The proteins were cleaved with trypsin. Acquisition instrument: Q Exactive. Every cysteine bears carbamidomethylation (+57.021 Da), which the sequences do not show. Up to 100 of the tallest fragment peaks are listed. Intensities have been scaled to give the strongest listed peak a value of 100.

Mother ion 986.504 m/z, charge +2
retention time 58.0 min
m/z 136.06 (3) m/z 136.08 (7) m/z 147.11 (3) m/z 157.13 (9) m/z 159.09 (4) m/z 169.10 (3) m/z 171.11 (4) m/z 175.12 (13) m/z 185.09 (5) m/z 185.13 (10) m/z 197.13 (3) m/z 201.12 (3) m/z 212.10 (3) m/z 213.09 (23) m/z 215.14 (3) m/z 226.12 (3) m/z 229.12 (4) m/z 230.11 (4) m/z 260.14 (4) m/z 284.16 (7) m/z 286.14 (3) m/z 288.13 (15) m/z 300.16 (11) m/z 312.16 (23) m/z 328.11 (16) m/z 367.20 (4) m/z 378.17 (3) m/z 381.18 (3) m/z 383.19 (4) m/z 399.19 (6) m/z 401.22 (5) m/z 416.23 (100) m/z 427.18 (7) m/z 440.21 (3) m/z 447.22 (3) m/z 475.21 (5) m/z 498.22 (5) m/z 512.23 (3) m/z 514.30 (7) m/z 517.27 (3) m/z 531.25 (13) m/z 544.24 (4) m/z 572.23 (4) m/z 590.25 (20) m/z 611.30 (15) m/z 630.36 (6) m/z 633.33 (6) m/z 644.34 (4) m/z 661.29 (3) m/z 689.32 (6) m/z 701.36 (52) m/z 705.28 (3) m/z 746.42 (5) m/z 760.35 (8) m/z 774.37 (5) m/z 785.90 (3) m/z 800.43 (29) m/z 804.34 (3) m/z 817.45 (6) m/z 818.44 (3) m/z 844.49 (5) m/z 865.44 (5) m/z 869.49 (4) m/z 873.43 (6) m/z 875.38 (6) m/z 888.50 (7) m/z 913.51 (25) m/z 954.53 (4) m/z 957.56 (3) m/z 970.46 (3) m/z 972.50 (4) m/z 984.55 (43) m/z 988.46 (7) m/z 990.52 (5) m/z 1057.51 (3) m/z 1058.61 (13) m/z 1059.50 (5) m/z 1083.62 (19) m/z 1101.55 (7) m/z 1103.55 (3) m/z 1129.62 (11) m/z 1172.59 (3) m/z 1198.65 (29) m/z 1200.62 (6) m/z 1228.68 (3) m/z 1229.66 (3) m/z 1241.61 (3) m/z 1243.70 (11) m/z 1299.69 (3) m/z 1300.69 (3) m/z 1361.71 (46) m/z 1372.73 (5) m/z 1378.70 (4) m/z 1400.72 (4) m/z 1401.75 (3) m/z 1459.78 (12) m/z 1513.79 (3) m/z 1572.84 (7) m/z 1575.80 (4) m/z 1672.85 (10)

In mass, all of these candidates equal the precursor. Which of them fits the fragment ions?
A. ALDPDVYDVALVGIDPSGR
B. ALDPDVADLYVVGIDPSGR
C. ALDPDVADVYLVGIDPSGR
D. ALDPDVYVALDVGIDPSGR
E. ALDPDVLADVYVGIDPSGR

A, i.e. ALDPDVYDVALVGIDPSGR. Match counts for b and y ions: 21 for A, 14 for B, 16 for C, 17 for D and 14 for E.

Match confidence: 0.99
Fragment assignments:
175.12 → y1
416.23 → y4
531.25 → y5
644.34 → y6
701.36 → y7
800.43 → y8
913.51 → y9
984.55 → y10
1083.62 → y11
1198.65 → y12
1361.71 → y13
1575.80 → y15
1672.85 → y16
185.13 → b2
300.16 → b3
512.23 → b5
611.30 → b6
774.37 → b7
988.46 → b9
1059.50 → b10
1172.59 → b11
157.13 → a2
171.11 → int(VA)
185.09 → int(PS)
201.12 → int(LD-CO)
213.09 → int(DP)
229.12 → int(LD)
286.14 → int(DVA)
312.16 → int(PDV)
328.11 → int(DPD)
378.17 → int(DVY)
383.19 → int(GIDP)
427.18 → int(DPDV)
590.25 → int(PDVYD)
689.32 → int(PDVYDV)
136.08 → imm. Y
Further peaks fit a co-eluting peptide: TWILSEGQTITILQVDR [z=2] - b2 288.13, b3 401.22, b4 514.30, y5 630.36, y7 844.49, y11 1243.70, y13 1459.78